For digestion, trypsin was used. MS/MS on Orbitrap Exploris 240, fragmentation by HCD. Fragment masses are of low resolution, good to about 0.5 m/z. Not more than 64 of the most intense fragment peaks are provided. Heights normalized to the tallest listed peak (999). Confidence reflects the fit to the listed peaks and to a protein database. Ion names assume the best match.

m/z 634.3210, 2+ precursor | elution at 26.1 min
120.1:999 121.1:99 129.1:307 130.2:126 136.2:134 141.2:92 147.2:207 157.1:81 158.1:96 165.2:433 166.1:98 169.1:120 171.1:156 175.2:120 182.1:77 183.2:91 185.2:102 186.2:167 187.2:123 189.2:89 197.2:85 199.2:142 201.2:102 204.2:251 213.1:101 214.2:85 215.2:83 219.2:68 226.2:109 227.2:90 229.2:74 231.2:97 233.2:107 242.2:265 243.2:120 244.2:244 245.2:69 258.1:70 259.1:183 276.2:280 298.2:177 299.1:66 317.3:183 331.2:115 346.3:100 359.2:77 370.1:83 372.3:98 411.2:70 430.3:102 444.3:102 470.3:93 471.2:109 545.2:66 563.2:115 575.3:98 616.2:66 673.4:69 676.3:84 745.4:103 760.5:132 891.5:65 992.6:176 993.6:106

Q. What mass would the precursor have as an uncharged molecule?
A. Subtract 1.00728 from the m/z and multiply the result by 2: 1266.627 Da.

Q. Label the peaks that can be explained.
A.
- 147.2: y1+ +K
- 204.2: y2+ +G
- 317.3: y3+ +L
- 430.3: y4+ +I
- 673.4: y6+ +DQ
- 760.5: y7+ +S
- 891.5: y8+ +M
- 992.6: y9+ +T
- 276.2: b2+ +FQ
- 129.1: y1-H2O+
- 186.2: y2-H2O+
- 258.1: b2-H2O+
- 259.1: b2-NH3+
- 359.2: b3-H2O+
- 993.6: y9+ isotope

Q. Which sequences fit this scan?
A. {"FQTMSDQILGK": "99%"}

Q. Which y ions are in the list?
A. y1, y2, y3, y4, y6, y7, y8 and y9.

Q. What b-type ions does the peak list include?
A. b2.

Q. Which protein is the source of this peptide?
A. Heat shock factor-binding protein 1 (LOC725609, A0A7M6UCG3), residues 45 to 55.